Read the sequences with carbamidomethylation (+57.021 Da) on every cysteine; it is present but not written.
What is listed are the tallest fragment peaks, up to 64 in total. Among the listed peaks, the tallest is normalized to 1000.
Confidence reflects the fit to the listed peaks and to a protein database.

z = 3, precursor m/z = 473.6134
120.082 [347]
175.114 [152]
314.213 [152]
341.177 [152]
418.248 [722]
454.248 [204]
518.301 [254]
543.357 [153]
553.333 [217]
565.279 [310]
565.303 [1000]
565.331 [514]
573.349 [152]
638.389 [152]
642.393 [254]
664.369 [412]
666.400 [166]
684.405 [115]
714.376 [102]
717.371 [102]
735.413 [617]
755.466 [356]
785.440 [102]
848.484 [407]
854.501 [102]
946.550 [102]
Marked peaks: y4 = 418.248, y5 +F = 565.303, y6 +V = 664.369, y7 +A = 735.413, y8 +L = 848.484, y11^2+ +GTV = 553.333, b3 +LVT = 314.213, b8 = 755.466, imm. F = 120.082
Candidate: LVTGTVLAVFGSVR (highly likely)
PTMs: none; Calculated mass: 1417.8293 Da; Matched intensity: 58%; Backbone bonds with an ion: 6 of 13; Species: Homo sapiens; Neutral mass: 1417.818 Da

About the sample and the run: The biological material was derived from Homo sapiens. Tryptic digest of 4 µg cell lysate injected directly onto a 2 m, 100 µm i.d. monolithic silica C18 capillary column; 8 h gradient at 500 nL/min; TripleTOF 5600. Proteins were proteolysed with trypsin. MS used: TripleTOF 5600.